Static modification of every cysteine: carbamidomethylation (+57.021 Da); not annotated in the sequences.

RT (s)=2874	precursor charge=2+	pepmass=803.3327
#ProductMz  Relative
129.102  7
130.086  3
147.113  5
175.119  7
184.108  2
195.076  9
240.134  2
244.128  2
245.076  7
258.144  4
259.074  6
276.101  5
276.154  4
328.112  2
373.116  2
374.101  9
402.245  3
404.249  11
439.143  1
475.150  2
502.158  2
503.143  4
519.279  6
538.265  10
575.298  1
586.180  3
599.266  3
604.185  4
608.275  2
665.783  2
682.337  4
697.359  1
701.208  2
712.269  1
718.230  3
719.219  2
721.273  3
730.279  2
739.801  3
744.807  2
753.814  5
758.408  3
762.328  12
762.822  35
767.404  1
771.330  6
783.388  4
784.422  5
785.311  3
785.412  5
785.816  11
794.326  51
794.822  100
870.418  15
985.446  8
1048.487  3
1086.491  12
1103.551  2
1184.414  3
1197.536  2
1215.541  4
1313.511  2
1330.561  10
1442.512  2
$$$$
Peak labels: precursor-NH3²⁺ 794.82 | precursor-H2O²⁺ 794.33 | y7 870.42 | y9 1086.49 | y3 404.25 | y11 1330.56 | b3-NH3 374.10 | y8 985.45 | y1-H2O 129.10 | internal DE 245.08 | b2-NH3 259.07 | y4 519.28 | precursor-CH4SO²⁺ 771.33 | b2 276.10 | y1 147.11 | y2-H2O 258.14 | y5 682.34 | b4-NH3 503.14 | y2 276.15 | y6 783.39 | y10 1215.54 | b5-NH3 604.19 | y10-H2O²⁺ 599.27 | b6-H2O 718.23 | b12-H2O²⁺ 721.27 | y1-NH3 130.09 | y10²⁺ 608.28 | b6-NH3 719.22 | b3-H2O 373.12 | b12²⁺ 730.28 | y11²⁺ 665.78 | b4-H2O 502.16 | y10-H2O 1197.54 | internal DK 244.13 | b12-NH3 1442.51
Call: QM[+15.9949]DETDSTYDKEK (99%)
Modified residues: oxidation on M2
Matched intensity: 69%
Bonds covered: 11 of 12
Order taken from the database: Q1-M2

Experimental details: Conditions of this sample: organism: Synechococcus; treatment: cyanophage infection. The peptides come from proteins digested with trypsin. The instrument was Q Exactive, and the fragmentation method was HCD.